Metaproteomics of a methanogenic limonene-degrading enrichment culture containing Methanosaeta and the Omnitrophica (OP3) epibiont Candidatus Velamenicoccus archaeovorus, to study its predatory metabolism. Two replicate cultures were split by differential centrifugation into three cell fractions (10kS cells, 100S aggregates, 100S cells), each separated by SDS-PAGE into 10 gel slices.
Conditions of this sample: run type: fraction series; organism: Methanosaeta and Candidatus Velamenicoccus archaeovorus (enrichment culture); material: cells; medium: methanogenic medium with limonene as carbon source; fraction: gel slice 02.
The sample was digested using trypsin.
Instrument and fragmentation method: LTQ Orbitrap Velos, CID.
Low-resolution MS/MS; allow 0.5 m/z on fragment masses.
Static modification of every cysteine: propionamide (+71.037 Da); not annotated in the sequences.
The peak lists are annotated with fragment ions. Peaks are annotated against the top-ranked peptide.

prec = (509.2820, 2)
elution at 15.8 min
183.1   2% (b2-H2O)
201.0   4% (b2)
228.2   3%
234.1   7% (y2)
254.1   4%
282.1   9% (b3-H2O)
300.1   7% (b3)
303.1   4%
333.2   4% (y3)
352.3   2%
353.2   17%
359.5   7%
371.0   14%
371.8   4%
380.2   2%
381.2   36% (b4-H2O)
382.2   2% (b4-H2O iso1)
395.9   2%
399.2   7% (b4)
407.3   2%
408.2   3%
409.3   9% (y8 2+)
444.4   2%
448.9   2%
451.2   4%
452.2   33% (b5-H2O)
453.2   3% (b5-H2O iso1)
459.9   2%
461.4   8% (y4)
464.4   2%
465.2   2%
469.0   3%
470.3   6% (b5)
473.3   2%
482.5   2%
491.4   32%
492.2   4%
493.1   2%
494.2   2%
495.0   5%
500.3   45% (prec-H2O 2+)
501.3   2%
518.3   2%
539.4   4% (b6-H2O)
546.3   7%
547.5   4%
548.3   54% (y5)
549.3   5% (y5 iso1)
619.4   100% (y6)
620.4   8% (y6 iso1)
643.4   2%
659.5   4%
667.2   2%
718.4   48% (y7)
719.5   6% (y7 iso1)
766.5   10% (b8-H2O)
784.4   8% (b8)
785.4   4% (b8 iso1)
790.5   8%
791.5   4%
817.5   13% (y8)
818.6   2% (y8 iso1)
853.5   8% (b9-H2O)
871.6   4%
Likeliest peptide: EAVVASQVSK (0.99)
Elemental formula: C43H76N12O16
Theoretical neutral mass: 1016.5502 Da
Explained intensity: 73%
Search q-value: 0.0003